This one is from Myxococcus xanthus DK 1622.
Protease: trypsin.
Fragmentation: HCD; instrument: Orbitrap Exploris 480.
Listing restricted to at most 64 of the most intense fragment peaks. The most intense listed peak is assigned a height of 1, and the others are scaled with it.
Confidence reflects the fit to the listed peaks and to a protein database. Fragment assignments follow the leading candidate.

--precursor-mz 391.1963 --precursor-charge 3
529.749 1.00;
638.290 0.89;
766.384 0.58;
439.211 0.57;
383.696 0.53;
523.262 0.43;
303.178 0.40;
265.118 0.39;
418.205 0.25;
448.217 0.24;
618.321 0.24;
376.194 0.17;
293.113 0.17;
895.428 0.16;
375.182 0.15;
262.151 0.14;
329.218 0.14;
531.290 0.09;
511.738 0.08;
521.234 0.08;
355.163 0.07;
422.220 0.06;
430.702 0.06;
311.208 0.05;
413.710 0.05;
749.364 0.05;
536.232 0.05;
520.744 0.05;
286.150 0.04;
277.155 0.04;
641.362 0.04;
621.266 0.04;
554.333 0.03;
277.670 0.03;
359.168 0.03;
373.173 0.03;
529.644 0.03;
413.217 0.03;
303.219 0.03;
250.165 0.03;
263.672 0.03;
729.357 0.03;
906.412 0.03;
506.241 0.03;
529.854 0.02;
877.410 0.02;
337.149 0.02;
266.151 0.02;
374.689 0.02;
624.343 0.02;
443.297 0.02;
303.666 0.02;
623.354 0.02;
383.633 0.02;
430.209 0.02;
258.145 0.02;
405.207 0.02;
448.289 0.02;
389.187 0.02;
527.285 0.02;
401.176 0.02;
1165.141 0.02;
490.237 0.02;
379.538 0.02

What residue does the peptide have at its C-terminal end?
R, arginine.

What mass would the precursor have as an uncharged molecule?
From (m/z − 1.00728) × 3 we get 1170.567 Da.

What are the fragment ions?
262.151 [y2+], 376.194 [y3+], 523.262 [y4+], 638.290 [y5+], 766.384 [y6+], 383.696 [y6++], 895.428 [y7+], 448.217 [y7++], 529.749 [y8++], 277.155 [b2+], 359.168 [y3-NH3+], 621.266 [y5-NH3+], 749.364 [y6-NH3+], 374.689 [y6-H2O++], 375.182 [y6-NH3++], 877.410 [y7-H2O+], 439.211 [y7-H2O++], 520.744 [y8-H2O++], 521.234 [y8-NH3++], 258.145 [internal-EK], 265.118 [internal-YE-CO], 293.113 [internal-YE], 355.163 [internal-EKD-H2O], 373.173 [internal-EKD], 536.232 [internal-YEKD]

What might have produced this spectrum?
IYEKDFNSR
Reliability: 99%
Probably co-isolated: TKVPQSLDQR (3+, m/z 391.22): 303.178 [y2+], 329.218 [b3+], 418.205 [y3+], 531.290 [y4+], 554.333 [b5+], 618.321 [y5+], 641.362 [b6+]